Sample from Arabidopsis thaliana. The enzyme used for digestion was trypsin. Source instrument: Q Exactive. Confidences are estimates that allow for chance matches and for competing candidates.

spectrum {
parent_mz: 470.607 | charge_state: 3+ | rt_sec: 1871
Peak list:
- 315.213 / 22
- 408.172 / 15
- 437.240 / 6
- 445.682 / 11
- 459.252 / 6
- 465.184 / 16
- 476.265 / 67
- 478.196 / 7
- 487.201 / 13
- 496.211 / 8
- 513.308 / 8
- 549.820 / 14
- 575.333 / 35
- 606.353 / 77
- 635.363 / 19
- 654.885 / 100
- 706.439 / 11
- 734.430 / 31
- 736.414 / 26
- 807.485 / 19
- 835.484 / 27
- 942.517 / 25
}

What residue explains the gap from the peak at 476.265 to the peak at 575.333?
Observed difference: 99.068. Matching residue: valine (V). Residue mass: 99.068.

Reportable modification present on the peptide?
No reportable modification.

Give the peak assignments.
476.27 y(4) | 575.33 y(5) | 942.52 y(10) | 549.82 y(11)++ | 606.35 y(12)++ | 654.89 y(13)++ | 736.41 b(8) | 835.48 b(9) | 807.49 a(9)

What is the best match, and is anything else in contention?
TPLRPGGGVVFGPR (almost certain, 99%)

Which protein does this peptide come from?
Large ribosomal subunit protein uL4c (RPL4, O50061), residues 130 to 143; number of other genes with the same peptide: 2.

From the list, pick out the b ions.
b8 and b9.

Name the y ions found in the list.
y4, y5, y10, y11, y12 and y13.